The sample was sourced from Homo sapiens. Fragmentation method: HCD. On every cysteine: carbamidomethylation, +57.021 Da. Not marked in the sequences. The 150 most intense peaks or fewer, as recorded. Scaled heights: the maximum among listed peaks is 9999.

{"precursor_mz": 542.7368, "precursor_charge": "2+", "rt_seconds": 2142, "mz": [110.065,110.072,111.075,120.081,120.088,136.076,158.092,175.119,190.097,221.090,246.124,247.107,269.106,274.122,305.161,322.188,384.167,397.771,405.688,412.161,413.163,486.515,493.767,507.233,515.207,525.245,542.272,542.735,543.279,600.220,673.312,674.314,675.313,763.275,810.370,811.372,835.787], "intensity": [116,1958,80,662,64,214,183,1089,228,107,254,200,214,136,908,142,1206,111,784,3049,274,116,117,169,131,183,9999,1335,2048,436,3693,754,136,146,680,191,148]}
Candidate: (-17.03)-QYHMGYFR - almost certain
Elemental formula: C51H65N13O12S
Calculated monoisotopic mass: 1083.4596 Da
Cleavages seen: 5 of 7
Protein match: Histone PARylation factor 1 (HPF1, Q9NWY4)
Protein positions: 126-133
Observed mass: 1083.459 Da
Labelled peaks: [(175.119, "y1"), (322.188, "y2"), (673.312, "y5"), (810.370, "y6"), (405.688, "y6(2+)"), (412.161, "b3"), (600.220, "b5"), (158.092, "y1-NH3"), (305.161, "y2-NH3"), (525.245, "y4-NH3"), (247.107, "a2"), (384.167, "a3"), (542.735, "precursor(2+)"), (221.090, "int GY"), (269.106, "int HM"), (110.072, "Imm-H"), (120.081, "Imm-F"), (136.076, "Imm-Y"), (111.075, "Imm-H 13C"), (413.163, "b3 13C"), (674.314, "y5 13C"), (675.313, "y5 13C2"), (811.372, "y6 13C")]